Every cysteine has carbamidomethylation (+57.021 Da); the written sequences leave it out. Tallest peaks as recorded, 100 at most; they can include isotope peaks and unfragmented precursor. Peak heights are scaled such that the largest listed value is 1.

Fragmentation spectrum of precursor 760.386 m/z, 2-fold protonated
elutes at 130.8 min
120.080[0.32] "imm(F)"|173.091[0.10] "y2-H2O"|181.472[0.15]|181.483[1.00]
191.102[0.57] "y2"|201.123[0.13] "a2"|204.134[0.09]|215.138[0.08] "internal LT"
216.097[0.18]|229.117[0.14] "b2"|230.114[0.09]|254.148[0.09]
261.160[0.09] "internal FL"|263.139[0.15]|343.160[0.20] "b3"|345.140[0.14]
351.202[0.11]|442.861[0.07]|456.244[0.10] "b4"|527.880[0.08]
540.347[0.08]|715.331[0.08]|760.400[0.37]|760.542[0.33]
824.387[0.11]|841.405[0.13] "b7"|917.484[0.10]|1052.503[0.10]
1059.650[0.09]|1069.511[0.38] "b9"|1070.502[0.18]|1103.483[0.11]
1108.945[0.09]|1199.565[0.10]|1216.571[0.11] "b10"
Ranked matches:
* LDNLQQEIDFLTA | 0.99
Calculated monoisotopic mass: 1518.7566 Da
Bond coverage: 7 of 12
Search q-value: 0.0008
Protein's organism: Homo sapiens
Peptide ends: one end was not made by the enzyme
Order taken from the database: L1-D2, Q5-E7, I8-D9, T12-A13

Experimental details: The sample material stems from Homo sapiens. Conditions of this sample: strain: HEK293T; material: cells; genotype: overexpression of FLAG-tagged LARS; extract: anti-FLAG affinity purification, in-gel digest of LARS band. Protein digestion was performed with trypsin. Analysis was carried out on Orbitrap Eclipse.